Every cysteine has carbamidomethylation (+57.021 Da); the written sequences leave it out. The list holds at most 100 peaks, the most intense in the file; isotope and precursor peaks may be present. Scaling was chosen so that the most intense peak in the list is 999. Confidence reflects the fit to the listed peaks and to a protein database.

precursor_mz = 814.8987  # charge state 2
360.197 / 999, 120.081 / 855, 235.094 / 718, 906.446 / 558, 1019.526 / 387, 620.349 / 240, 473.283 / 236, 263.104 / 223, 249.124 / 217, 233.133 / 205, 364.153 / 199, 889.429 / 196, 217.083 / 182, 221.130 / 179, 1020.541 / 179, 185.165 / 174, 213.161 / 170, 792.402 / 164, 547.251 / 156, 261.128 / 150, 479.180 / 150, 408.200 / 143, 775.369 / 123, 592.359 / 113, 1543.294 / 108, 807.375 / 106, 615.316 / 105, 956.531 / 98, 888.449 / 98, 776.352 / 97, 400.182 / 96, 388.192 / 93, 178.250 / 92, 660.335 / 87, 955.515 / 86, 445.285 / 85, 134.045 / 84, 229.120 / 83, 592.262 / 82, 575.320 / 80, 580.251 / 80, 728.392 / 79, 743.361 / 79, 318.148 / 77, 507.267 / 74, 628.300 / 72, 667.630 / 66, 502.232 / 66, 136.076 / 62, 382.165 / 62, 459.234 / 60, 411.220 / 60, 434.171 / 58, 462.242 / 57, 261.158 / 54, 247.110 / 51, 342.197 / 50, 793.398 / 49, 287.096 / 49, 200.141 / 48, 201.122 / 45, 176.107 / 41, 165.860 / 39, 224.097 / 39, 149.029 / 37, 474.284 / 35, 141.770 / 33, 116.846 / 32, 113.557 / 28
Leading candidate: LVM(ox)LFGDNLLDFTD
Probability: 99%
PTMs: oxidation on M3
Formula: C74H113N15O24S
Calculated monoisotopic mass: 1627.7804 Da
Explained intensity: 73%
Bond coverage: 10 of 13
Termini: one end was not made by the enzyme
Fragment assignments:
  360.20 b3+
  120.08 F immonium
  235.09 y2+
  906.45 b8+
  1019.53 b9+
  620.35 b5+
  473.28 b4+
  263.10 internal DF
  249.12 internal FT
  233.13 internal M(ox)L-CO
  364.15 y3-H2O+
  889.43 b8-NH3+
  217.08 y2-H2O+
  221.13 internal FT-CO
  185.17 a2+
  213.16 b2+
  792.40 b7+
  261.13 internal M(ox)L
  479.18 y4-H2O+
  408.20 internal M(ox)LF
  592.36 a5+
  400.18 internal GDNL
  445.29 a4+
  134.05 y1+
  229.12 internal LD
  592.26 y5-H2O+
  507.27 internal VM(ox)LF
  382.17 y3+
  434.17 internal FGDN
  247.11 internal VM(ox)
  793.40 b7+ iso1
  201.12 internal LD-CO
  474.28 b4+ iso1

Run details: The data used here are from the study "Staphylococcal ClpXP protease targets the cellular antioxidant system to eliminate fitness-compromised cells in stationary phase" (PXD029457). The sample comes from Staphylococcus aureus. Protease: trypsin. The instrument was Orbitrap Fusion Lumos.